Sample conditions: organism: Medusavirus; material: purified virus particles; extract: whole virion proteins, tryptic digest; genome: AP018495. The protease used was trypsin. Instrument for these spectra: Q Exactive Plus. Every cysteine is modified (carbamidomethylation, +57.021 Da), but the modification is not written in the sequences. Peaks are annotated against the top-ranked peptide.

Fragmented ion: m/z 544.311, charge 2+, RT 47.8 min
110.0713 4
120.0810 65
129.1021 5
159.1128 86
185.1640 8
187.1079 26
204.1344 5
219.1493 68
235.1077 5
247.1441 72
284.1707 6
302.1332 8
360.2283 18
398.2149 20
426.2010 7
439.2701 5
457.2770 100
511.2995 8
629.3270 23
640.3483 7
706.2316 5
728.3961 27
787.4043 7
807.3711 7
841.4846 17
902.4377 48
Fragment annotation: 120.0810 = imm F, 129.1021 = y1-18, 187.1079 = y2-17, 204.1344 = y2, 219.1493 = a2, 247.1441 = b2, 360.2283 = b3, 457.2770 = y5, 629.3270 = y7, 728.3961 = b7, 841.4846 = y9
Proposed peptides:
#1 VFIVGDPGVGK (very high)
Chemical formula: C51H82N12O14
Theoretical neutral mass: 1086.6073 Da
Explained intensity: 65%
Cleavages seen: 6 of 10